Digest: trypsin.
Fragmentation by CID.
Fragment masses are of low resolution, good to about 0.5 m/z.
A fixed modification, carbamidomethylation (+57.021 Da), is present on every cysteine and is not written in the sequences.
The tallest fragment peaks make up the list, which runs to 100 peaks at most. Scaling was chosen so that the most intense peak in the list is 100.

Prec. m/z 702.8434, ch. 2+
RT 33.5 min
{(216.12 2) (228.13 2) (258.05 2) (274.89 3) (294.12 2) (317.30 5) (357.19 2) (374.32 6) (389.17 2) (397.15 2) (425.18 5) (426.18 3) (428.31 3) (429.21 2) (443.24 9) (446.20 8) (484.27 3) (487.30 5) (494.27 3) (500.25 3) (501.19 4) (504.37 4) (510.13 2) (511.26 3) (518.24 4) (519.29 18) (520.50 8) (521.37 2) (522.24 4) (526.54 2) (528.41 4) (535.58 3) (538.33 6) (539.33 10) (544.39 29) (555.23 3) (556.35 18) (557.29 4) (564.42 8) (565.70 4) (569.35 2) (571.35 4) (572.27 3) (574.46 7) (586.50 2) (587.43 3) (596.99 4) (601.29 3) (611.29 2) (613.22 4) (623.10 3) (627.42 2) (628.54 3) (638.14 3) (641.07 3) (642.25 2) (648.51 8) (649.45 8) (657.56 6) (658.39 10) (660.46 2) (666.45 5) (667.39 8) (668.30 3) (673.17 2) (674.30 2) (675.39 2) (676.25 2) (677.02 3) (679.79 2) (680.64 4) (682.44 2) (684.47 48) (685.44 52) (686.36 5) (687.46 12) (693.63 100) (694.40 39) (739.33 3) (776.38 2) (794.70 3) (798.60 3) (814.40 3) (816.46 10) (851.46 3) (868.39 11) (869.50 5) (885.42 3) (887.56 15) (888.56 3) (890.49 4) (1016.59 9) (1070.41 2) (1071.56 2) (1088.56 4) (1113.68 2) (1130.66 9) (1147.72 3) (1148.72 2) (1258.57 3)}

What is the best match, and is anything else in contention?
1. CNNEAELKEGIK, 0.99

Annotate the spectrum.
- 258.05: b2-NH3
- 317.30: y3
- 389.17: b3
- 428.31: y4-H2O
- 446.20: y4
- 500.25: b4-H2O
- 501.19: b4-NH3
- 518.24: b4
- 556.35: y5-H2O
- 574.46: y5
- 687.46: y6
- 693.63: prec-H2O++
- 798.60: y7-H2O
- 814.40: b7-NH3
- 816.46: y7
- 887.56: y8
- 888.56: y8 iso1
- 1016.59: y9
- 1070.41: b9-H2O
- 1071.56: b9-NH3
- 1088.56: b9
- 1130.66: y10
- 1258.57: b11

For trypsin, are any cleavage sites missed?
The sequence shows 1: after K8.

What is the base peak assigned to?
The m/z 693.63 peak is prec-H2O++, meaning the whole peptide after loss of water.

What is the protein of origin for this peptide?
D-alanine--D-alanine ligase (ddl, A6QIS7), residues 190 to 201.